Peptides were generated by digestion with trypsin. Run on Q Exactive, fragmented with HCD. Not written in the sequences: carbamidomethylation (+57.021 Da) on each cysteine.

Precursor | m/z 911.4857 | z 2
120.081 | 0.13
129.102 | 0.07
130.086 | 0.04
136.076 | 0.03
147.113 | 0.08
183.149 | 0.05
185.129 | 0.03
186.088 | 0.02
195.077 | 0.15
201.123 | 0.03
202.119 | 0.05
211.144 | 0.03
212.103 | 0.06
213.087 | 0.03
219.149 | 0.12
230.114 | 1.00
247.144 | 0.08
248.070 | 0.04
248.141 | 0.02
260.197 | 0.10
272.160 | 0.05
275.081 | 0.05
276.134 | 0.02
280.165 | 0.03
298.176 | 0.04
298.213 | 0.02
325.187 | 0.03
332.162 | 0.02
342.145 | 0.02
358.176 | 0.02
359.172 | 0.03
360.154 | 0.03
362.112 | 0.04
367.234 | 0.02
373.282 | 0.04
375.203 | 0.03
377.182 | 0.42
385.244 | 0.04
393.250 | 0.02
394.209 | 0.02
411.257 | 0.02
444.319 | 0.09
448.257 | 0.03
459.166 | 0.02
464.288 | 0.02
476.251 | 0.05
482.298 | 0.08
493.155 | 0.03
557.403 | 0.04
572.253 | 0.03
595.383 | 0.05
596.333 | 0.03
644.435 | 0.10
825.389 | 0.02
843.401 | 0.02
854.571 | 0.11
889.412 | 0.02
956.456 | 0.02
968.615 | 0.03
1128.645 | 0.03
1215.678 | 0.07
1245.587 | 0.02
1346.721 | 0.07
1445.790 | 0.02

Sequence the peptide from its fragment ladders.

Precursor m/z 911.4857, charge 2+, neutral mass 1820.957 Da.

y series, C-terminal end first, starting from the mass of water plus a proton (19.018):
y1 147.113: +128.095 = K
y2 260.197: +113.084 = L/I
y3 373.282: +113.085 = L/I
y4 444.319: +71.037 = A
y5 557.403: +113.084 = L/I
y6 644.435: +87.032 = S
y8 854.571: +210.136 = maybe L/I + P; order not shown
y9 968.615: +114.044 = N
y10 1128.645: +160.030 = C(+57.02)
y11 1215.678: +87.033 = S
y12 1346.721: +131.043 = M
y13 1445.790: +99.069 = V
Going from the last y ion to the whole peptide (MH+): 376.17 = a stretch of undetermined residues

b ions: N-terminus first, starting mass one proton (1.007):
b2 230.114: +229.107 = maybe Q + T; order not shown
b3 377.182: +147.068 = F
b4 476.251: +99.069 = V

That gives {229.107}FVMSCN{210.136}SLALLK; these steps do not settle the rest. Leu and Ile weigh the same, so both are written L.

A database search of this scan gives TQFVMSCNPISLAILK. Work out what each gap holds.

The gap of 229.107 is TQ, calculated 229.106.
The gap of 210.136 is PI, calculated 210.137.
Calculated mass 1820.953 Da; observed 1820.957 Da.

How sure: very strong
Annotated peaks:
ion	m/z
F immonium	120.081
y1-H2O+	129.102
y1-NH3+	130.086
y1+	147.113
internal PI-CO	183.149
internal LA	185.129
internal IS	201.123
a2+	202.119
internal PI	211.144
b2-H2O+	212.103
b2-NH3+	213.087
internal FV-CO	219.149
b2+	230.114
internal FV	247.144
internal SC	248.070
internal QF-CO	248.141
y2+	260.197
internal SLA	272.160
internal CN	275.081
internal QF	276.134
internal PIS-H2O	280.165
internal PIS	298.176
internal LAI	298.213
internal NPI	325.187
b3-H2O+	359.172
b3-NH3+	360.154
internal SCN	362.112
y3+	373.282
internal QFV	375.203
b3+	377.182
internal ISLA	385.244
internal PISL	411.257
y4+	444.319
a4+	448.257
internal SCNP	459.166
b4+	476.251
internal PISLA	482.298
internal MSCN	493.155
y5+	557.403
internal PISLAI	595.383
y6+	644.435
y8+	854.571
y9+	968.615
y10+	1128.645
y11+	1215.678
y12+	1346.721
y13+	1445.790